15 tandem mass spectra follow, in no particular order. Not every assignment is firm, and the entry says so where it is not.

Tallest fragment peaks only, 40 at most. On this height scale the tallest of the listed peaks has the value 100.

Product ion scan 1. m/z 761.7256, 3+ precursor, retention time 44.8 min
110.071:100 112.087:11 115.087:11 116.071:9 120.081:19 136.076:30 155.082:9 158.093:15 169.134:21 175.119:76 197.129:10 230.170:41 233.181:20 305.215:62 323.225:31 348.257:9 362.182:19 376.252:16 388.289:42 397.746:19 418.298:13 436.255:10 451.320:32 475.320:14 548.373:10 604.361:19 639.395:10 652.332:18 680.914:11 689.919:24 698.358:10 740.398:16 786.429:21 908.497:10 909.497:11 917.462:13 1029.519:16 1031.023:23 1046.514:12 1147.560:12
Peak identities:
m/z 175.119: y1
m/z 786.429: y7
m/z 917.462: y8
m/z 1046.514: y9
m/z 1147.560: y10
m/z 652.332: y11 2+
m/z 376.252: b1
m/z 475.320: b2
m/z 604.361: b3
m/z 158.093: y1-NH3
m/z 348.257: a1
m/z 112.087: imm. R-NH3
m/z 305.215: cleaved tag
Rank 1: (tmtpro)-AVELM(ox)DRTEMPCQALVR selected as M+1
Confidence: very strong
Also possible: none close
Modifications: a TMTpro tag on the N-terminus and oxidation on M5
Theoretical neutral mass: 2281.1553 Da
Protein match: Cytoskeleton-associated protein 5 (CKAP5, Q14008)

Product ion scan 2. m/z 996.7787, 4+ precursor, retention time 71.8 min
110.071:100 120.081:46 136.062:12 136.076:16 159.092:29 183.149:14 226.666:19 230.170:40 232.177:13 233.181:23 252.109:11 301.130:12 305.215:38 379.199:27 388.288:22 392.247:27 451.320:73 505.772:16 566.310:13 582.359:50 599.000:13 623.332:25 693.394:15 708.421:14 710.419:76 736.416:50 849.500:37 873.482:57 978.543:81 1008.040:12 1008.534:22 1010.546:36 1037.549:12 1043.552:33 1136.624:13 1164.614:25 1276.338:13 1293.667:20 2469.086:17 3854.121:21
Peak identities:
m/z 451.320: y1
m/z 582.359: y2
m/z 710.419: y3
m/z 873.482: y4
m/z 1010.546: y5
m/z 505.772: y5 2+
m/z 392.247: b1
m/z 566.310: b3
m/z 623.332: b4
m/z 736.416: b5
m/z 849.500: b6
m/z 978.543: b7
m/z 1164.614: b8
m/z 1293.667: b9
m/z 1008.040: b13 2+
m/z 1043.552: b14 2+
m/z 1037.549: b23 3+
m/z 693.394: y3-NH3
m/z 708.421: a5
m/z 1136.624: a8
m/z 252.109: internal NH
m/z 301.130: internal HY
m/z 110.071: imm. H
m/z 120.081: imm. F
m/z 136.076: imm. Y
m/z 159.092: imm. W
m/z 305.215: cleaved tag
m/z 1008.534: b13 2+ 13C
Rank 1: (tmtpro)-SSSGLLEWESK(tmtpro)SDALETLGFLNHYQMK(tmtpro) selected as M+1
Confidence: moderate
Also possible: (tmtpro)-SSSGLLEWESK(tmtpro)SDALETLGFLN(deam)HYQMK(tmtpro) (very weak)
Either deamidation, or the instrument picked a heavier isotope.
Protein match: Heterogeneous nuclear ribonucleoprotein L (HNRNPL, P14866)

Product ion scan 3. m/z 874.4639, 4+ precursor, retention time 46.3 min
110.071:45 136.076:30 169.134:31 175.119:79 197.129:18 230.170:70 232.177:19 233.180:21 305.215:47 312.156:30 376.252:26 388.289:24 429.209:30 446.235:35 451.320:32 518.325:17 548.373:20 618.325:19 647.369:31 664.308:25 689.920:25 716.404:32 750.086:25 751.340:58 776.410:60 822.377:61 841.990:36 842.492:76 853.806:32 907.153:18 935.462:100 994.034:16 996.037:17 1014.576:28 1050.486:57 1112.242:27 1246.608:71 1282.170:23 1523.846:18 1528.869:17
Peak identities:
m/z 175.119: y1
m/z 446.235: y4
m/z 664.308: y6
m/z 751.340: y7
m/z 822.377: y8
m/z 935.462: y9
m/z 1050.486: y10
m/z 1246.608: y12
m/z 376.252: b1
m/z 518.325: b3
m/z 647.369: b4
m/z 776.410: b5
m/z 716.404: b15 3+
m/z 750.086: b16 3+
m/z 853.806: b19 3+
m/z 429.209: y4-NH3
m/z 169.134: internal PV-CO
m/z 197.129: internal PV
m/z 312.156: internal PVD
m/z 305.215: cleaved tag
Rank 1: (tmtpro)-AAAEEPRGGLK(tmtpro)IESETPVDLASSMPSSR selected as M+1
Confidence: strong
Also possible: none close
Modifications: a TMTpro tag on the N-terminus and a TMTpro tag on K11
Theoretical neutral mass: 3492.8379 Da
Protein match: AF4/FMR2 family member 4 (AFF4, Q9UHB7)

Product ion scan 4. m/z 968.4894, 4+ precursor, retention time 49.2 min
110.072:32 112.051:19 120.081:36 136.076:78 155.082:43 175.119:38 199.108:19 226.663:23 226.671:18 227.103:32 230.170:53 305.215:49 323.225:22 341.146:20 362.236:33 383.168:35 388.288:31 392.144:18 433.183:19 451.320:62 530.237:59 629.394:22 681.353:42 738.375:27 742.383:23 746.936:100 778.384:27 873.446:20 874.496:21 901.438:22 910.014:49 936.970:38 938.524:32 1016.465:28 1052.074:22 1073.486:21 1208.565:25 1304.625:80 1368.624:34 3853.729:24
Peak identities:
m/z 175.119: y1
m/z 1368.624: y13
m/z 362.236: b1
m/z 629.394: b4
m/z 746.936: b10 2+
m/z 874.496: b13 2+
m/z 910.014: b14 2+
m/z 938.524: b15 2+
m/z 778.384: y7-CH4SO
m/z 1304.625: y13-CH4SO
m/z 341.146: internal PGAD
m/z 120.081: imm. F
m/z 305.215: cleaved tag
Rank 1: (tmtpro)-GPGITGTK(tmtpro)GDPTGAGPEASLEPGADSVSM(ox)QAFSR selected as M+1
Confidence: weak
Also possible: none close

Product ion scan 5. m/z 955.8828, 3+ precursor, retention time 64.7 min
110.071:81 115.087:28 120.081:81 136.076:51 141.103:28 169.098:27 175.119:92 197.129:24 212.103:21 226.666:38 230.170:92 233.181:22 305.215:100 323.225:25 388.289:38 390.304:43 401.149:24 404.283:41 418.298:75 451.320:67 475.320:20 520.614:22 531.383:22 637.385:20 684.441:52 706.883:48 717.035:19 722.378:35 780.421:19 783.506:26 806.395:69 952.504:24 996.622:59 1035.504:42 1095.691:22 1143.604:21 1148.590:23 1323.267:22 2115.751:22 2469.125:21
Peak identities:
m/z 175.119: y1
m/z 684.441: y6
m/z 783.506: y7
m/z 996.622: y10
m/z 1095.691: y11
m/z 418.298: b1
m/z 390.304: a1
m/z 305.215: cleaved tag
Rank 1: (tmtpro)-IM(ox)QTDEEIGK(tmtpro)VAAAVPVIISR selected as M+1
Confidence: strong
Also possible: none close
Modifications: a TMTpro tag on the N-terminus, oxidation on M2 and a TMTpro tag on K10
Theoretical neutral mass: 2863.6338 Da
Protein match: Dr1-associated corepressor (DRAP1, Q14919)

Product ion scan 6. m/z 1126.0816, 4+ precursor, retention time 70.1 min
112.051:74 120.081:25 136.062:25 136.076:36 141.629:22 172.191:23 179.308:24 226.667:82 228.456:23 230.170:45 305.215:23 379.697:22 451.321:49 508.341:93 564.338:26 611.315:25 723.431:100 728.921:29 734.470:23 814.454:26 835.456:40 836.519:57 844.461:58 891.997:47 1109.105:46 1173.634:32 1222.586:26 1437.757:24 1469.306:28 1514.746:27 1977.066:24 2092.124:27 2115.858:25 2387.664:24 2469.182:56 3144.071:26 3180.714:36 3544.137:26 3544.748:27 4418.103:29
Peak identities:
m/z 451.321: y1
m/z 508.341: y2
m/z 723.431: y4
m/z 836.519: y5
m/z 564.338: b4 2+
m/z 728.921: b7 2+
m/z 844.461: b10 2+
m/z 835.456: b10-H2O 2+
m/z 891.997: b11-H2O 2+
m/z 1173.634: b16-NH3 2+
m/z 120.081: imm. F
m/z 305.215: cleaved tag
Rank 1: (tmtpro)-K(tmtpro)FQDLSEGSSISQLSFAEDISADEDDQILSQGK(tmtpro) selected as M+1
Confidence: very weak
Also possible: (tmtpro)-K(tmtpro)FQDLSEGSSISQ(deam)LSFAEDISADEDDQILSQGK(tmtpro) (very weak)
Either deamidation, or the instrument picked a heavier isotope.

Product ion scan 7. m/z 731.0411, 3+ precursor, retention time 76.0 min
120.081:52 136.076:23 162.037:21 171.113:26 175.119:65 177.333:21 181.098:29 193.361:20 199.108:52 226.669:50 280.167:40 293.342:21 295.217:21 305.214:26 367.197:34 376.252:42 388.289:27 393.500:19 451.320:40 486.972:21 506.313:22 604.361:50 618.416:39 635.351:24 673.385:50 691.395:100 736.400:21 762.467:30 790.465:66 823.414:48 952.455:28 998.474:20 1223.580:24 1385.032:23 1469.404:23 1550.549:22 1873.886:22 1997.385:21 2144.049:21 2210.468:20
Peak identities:
m/z 175.119: y1
m/z 506.313: y4
m/z 635.351: y5
m/z 823.414: y7
m/z 952.455: y8
m/z 376.252: b1
m/z 604.361: b3
m/z 691.395: b4
m/z 790.465: b5
m/z 1223.580: y11-CH4SO
m/z 673.385: b4-H2O
m/z 762.467: a5
m/z 120.081: imm. F
m/z 305.214: cleaved tag
Rank 1: (tmtpro)-ALDSVISM(ox)TEGMEAFLR selected as M+1
Confidence: very strong
Also possible: none close
Modifications: a TMTpro tag on the N-terminus and oxidation on M8
Theoretical neutral mass: 2189.1033 Da
Protein match: Protein virilizer homolog (VIRMA, Q69YN4)

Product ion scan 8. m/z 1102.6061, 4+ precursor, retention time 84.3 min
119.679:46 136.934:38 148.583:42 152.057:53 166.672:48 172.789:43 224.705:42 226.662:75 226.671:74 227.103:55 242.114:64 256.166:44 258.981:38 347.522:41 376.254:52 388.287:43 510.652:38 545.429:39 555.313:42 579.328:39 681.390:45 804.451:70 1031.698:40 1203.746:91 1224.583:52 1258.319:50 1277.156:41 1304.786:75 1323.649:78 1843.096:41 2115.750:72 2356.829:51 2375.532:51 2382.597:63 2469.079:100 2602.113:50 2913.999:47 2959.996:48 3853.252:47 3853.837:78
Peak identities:
m/z 1203.746: y8
m/z 1304.786: y9
m/z 1843.096: y15
m/z 376.254: b1
m/z 681.390: b4
m/z 1224.583: b9
m/z 1323.649: b10
m/z 242.114: internal SPG
m/z 256.166: internal AIA
Rank 1: (tmtpro)-ASFANEDGQVSPGSLLLAGAIAGMPAASLVTPADVIK(tmtpro)TR selected as M+3
Confidence: weak
Also possible: none close

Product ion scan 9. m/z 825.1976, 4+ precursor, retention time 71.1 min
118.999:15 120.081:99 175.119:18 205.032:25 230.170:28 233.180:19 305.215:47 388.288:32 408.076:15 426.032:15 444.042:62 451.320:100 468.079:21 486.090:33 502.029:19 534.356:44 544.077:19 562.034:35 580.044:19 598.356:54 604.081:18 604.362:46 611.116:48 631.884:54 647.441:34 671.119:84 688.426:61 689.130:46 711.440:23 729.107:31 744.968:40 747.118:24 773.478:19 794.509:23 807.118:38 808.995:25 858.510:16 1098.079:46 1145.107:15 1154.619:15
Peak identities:
m/z 451.320: y1
m/z 598.356: y2
m/z 711.440: y3
m/z 858.510: y4
m/z 604.362: b3
m/z 631.884: b6 2+
m/z 688.426: b7 2+
m/z 744.968: b8 2+
m/z 773.478: b9 2+
m/z 808.995: b10 2+
m/z 1098.079: b16 2+
m/z 1154.619: b17 2+
m/z 534.356: y2-CH4SO
m/z 647.441: y3-CH4SO
m/z 794.509: y4-CH4SO
m/z 120.081: imm. F
m/z 305.215: cleaved tag
Rank 1: (tmtpro)-GLEPEK(tmtpro)IIGATDSCGDLMFLM(ox)K(tmtpro) selected as M+1
Confidence: very strong
Also possible: none close
Modifications: a TMTpro tag on the N-terminus, a TMTpro tag on K6, oxidation on M21 and a TMTpro tag on K22
Theoretical neutral mass: 3295.7688 Da
Protein match: Chromobox protein homolog 5 (CBX5, P45973)

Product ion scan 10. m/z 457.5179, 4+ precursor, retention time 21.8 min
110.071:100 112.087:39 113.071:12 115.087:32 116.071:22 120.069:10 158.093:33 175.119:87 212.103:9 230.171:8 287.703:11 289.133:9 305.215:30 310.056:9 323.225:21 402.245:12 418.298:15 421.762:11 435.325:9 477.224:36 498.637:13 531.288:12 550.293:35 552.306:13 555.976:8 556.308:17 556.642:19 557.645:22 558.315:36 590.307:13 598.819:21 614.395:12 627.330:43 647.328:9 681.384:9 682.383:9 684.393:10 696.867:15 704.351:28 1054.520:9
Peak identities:
m/z 175.119: y1
m/z 477.224: y5
m/z 590.307: y6
m/z 647.328: y7
m/z 704.351: y8
m/z 550.293: y12 2+
m/z 598.819: y13 2+
m/z 627.330: y14 2+
m/z 418.298: b1
m/z 287.703: b2 2+
m/z 421.762: b6 2+
m/z 158.093: y1-NH3
m/z 289.133: y2-NH3
m/z 696.867: y15-NH3 2+
m/z 614.395: b3-NH3
m/z 212.103: internal GPG
m/z 112.087: imm. R-NH3
m/z 305.215: cleaved tag
Rank 1: (tmtpro)-LRGPGGPR(me2)GGLGGGMR
Confidence: strong
Also possible: none close
Modifications: a TMTpro tag on the N-terminus and dimethylation on R8
Theoretical neutral mass: 1826.0382 Da
Protein match: Ras GTPase-activating protein-binding protein 1 (G3BP1, Q13283)

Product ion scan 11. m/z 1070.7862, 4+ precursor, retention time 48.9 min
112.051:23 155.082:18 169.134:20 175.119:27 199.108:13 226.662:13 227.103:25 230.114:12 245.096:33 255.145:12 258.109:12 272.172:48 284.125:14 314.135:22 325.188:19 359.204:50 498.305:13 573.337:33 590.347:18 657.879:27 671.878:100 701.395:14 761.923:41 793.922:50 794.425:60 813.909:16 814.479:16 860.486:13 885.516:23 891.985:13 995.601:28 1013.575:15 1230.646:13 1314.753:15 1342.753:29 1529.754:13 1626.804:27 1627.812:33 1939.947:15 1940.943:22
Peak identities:
m/z 175.119: y1
m/z 272.172: y2
m/z 359.204: y3
m/z 573.337: y5
m/z 701.395: y6
m/z 814.479: y7
m/z 885.516: y8
m/z 1013.575: y9
m/z 1529.754: y14
m/z 1626.804: y15
m/z 813.909: y15 2+
m/z 1939.947: y18
m/z 995.601: b3
m/z 498.305: b3 2+
m/z 590.347: b5 2+
m/z 1342.753: b6
m/z 671.878: b6 2+
m/z 793.922: b8 2+
m/z 891.985: b10 2+
m/z 255.145: y2-NH3
m/z 1314.753: a6
m/z 155.082: internal PG
m/z 199.108: internal EP-CO
m/z 227.103: internal EP
m/z 230.114: internal TQ
m/z 245.096: internal PM(ox)
m/z 258.109: internal QE
m/z 284.125: internal PGE
m/z 314.135: internal EPS
m/z 325.188: internal PVQ
m/z 794.425: b8 2+ 13C
m/z 1627.812: y15 13C
m/z 1940.943: y18 13C
Rank 1: (tmtpro)-EK(tmtpro)EPSYPM(ox)PVQETQAPESPGENSEQALQTLSPR selected as M+1
Confidence: strong
Also possible: none close
Modifications: a TMTpro tag on the N-terminus, a TMTpro tag on K2 and oxidation on M8
Theoretical neutral mass: 4278.1247 Da
Protein match: Mitochondrial antiviral-signaling protein (MAVS, Q7Z434)

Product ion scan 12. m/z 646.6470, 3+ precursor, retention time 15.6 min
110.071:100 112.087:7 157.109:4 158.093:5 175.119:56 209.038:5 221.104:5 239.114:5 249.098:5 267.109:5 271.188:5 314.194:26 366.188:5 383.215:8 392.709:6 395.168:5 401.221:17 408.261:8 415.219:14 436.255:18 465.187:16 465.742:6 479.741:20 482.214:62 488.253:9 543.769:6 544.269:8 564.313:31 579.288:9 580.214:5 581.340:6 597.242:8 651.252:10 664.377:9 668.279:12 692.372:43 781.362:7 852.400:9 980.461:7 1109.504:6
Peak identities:
m/z 175.119: y1
m/z 482.214: y3
m/z 597.242: y4
m/z 668.279: y5
m/z 781.362: y6
m/z 852.400: y7
m/z 980.461: y8
m/z 1109.504: y9
m/z 436.255: b1
m/z 564.313: b2
m/z 692.372: b3
m/z 415.219: b4 2+
m/z 479.741: b5 2+
m/z 543.769: b6 2+
m/z 579.288: b7 2+
m/z 157.109: y1-H2O
m/z 158.093: y1-NH3
m/z 314.194: y2-NH3
m/z 465.187: y3-NH3
m/z 580.214: y4-NH3
m/z 651.252: y5-NH3
m/z 408.261: a1
m/z 664.377: a3
m/z 239.114: internal HE-CO
m/z 249.098: internal HE-H2O
m/z 267.109: internal HE
m/z 395.168: internal QHE
m/z 110.071: imm. H
m/z 112.087: imm. R-NH3
Rank 1: (tmtpro)-MQQHEQALADC(triox)RR
Confidence: strong
Also possible: none close
Modifications: a TMTpro tag on the N-terminus and trioxidation on C11
Theoretical neutral mass: 1936.9168 Da
Protein match: E3 ubiquitin-protein ligase CHIP (STUB1, Q9UNE7)

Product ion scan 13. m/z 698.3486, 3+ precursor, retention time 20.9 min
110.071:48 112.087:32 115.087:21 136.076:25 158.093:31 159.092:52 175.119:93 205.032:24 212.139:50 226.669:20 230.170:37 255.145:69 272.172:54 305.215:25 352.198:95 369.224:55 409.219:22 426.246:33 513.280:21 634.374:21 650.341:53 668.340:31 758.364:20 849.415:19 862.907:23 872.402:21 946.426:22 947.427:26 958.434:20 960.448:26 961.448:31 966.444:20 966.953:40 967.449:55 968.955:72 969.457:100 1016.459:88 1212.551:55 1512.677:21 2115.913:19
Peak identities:
m/z 175.119: y1
m/z 272.172: y2
m/z 369.224: y3
m/z 426.246: y4
m/z 513.280: y5
m/z 758.364: y7
m/z 872.402: y8
m/z 1016.459: y10
m/z 650.341: b4
m/z 668.340: b10 2+
m/z 862.907: b14 2+
m/z 158.093: y1-NH3
m/z 255.145: y2-NH3
m/z 352.198: y3-NH3
m/z 409.219: y4-NH3
m/z 112.087: imm. R-NH3
m/z 159.092: imm. W
m/z 305.215: cleaved tag
Rank 1: (tmtpro)-SGSNWGR(me2)GSNMNSGPPR
Confidence: moderate
Also possible: none close

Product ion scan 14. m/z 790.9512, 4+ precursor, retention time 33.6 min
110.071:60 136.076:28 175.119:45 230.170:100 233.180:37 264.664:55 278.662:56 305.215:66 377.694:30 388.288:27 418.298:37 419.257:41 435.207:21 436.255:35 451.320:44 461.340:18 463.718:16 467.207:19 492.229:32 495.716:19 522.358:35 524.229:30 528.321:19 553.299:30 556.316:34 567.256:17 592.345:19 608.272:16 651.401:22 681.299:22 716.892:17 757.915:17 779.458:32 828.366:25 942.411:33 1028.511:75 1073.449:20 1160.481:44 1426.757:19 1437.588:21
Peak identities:
m/z 451.320: y1
m/z 522.358: y2
m/z 651.401: y3
m/z 779.458: y4
m/z 436.255: b1
m/z 716.892: b7 2+
m/z 136.076: imm. Y
m/z 305.215: cleaved tag
Rank 1: (tmtpro)-MGQK(tmtpro)EYSIGTGSTK(tmtpro)QEAK(tmtpro) selected as M+1
Confidence: strong
Also possible: none close
Modifications: a TMTpro tag on the N-terminus, a TMTpro tag on K4, a TMTpro tag on K14 and a TMTpro tag on K18
Theoretical neutral mass: 3158.7752 Da
Protein match: Interferon-induced, double-stranded RNA-activated protein kinase (EIF2AK2, P19525)

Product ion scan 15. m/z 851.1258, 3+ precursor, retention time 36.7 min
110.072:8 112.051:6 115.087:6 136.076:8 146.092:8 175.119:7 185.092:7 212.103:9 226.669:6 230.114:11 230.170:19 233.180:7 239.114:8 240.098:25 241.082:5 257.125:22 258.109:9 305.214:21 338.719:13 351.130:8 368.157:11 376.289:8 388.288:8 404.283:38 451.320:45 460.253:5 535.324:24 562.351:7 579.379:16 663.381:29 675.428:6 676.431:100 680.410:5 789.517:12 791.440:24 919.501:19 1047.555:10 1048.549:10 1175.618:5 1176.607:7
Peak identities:
m/z 451.320: y1
m/z 579.379: y2
m/z 676.431: y3
m/z 338.719: y3 2+
m/z 789.517: y4
m/z 404.283: b1
m/z 535.324: b2
m/z 663.381: b3
m/z 791.440: b4
m/z 919.501: b5
m/z 1047.555: b6
m/z 1175.618: b7
m/z 562.351: y2-NH3
m/z 376.289: a1
m/z 212.103: internal QT-H2O
m/z 230.114: internal QT
m/z 257.125: internal QQ
m/z 258.109: internal Q(deam)Q
m/z 305.214: cleaved tag
Rank 1: (tmtpro)-VMQQQQQTTQ(deam)QQLPQK(tmtpro)
Confidence: very weak
Also possible: (tmtpro)-VMQQQQQTTQQQ(deam)LPQK(tmtpro) (very weak); (tmtpro)-VMQQQQQTTQQ(deam)QLPQK(tmtpro) (very weak); (tmtpro)-VMQQQQQTTQQQLPQK(tmtpro) selected as M+1 (very weak)
Protein match: Splicing factor 3A subunit 1 (SF3A1, Q15459)

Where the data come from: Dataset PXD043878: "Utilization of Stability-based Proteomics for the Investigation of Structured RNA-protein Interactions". Source species: Homo sapiens. Sample conditions: strain: LNCaP; material: nuclear lysate. Peptides were produced with trypsin as the protease. The mass spectrometer used was Orbitrap Exploris 480, with HCD as the fragmentation method.